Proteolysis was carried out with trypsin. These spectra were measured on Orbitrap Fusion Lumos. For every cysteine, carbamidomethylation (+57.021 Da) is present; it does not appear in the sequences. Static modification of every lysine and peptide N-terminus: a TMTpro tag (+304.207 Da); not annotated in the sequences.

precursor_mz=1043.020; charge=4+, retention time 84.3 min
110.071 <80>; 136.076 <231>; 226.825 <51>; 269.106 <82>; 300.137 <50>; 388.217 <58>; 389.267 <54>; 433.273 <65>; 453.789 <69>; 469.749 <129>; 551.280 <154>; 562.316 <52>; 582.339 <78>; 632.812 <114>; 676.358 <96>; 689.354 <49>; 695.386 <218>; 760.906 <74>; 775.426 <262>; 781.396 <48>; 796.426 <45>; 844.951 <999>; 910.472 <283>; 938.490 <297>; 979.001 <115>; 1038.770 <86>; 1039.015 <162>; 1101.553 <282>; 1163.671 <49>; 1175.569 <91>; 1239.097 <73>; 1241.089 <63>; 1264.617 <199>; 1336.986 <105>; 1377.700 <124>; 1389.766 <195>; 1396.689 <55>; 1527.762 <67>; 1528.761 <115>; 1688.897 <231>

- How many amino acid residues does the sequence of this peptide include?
  The peptide is 30 residues long.

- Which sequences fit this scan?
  {"QENVYYYITTLNENYHMPAMPEGAEEGIRK": "high, 99%"}

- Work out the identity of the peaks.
  * 844.951 = y13++
* 938.490 = b5
* 910.472 = y14++
* 1101.553 = b6
* 775.426 = b4
* 1688.897 = y13
* 136.076 = immonium Y
* 695.386 = y10++
* 1264.617 = b7
* 1389.766 = y10
* 1039.015 = precursor-NH3++++ iso1
* 1377.700 = b8
* 979.001 = y15++
* 676.358 = b3
* 1175.569 = b16++
* 1038.770 = precursor-NH3++++
* 269.106 = HM internal
* 110.071 = immonium H
* 582.339 = y8++
* 760.906 = y11++
* 1239.097 = y19++
* 453.789 = y5++
* 433.273 = b1
* 1241.089 = b17++
* 1396.689 = y22++
* 389.267 = y4++
* 562.316 = b2
* 300.137 = MPA internal
* 1163.671 = y8
* 796.426 = y12++

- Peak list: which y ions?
  y4, y5, y8, y10, y11, y12, y13, y14, y15, y19 and y22.

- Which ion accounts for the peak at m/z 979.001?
  At m/z 979.001: y15++, corresponding to the last 15 residues (HMPAMPEGAEEGIRK), charge 2+.

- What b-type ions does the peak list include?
  b1, b2, b3, b4, b5, b6, b7, b8, b16 and b17.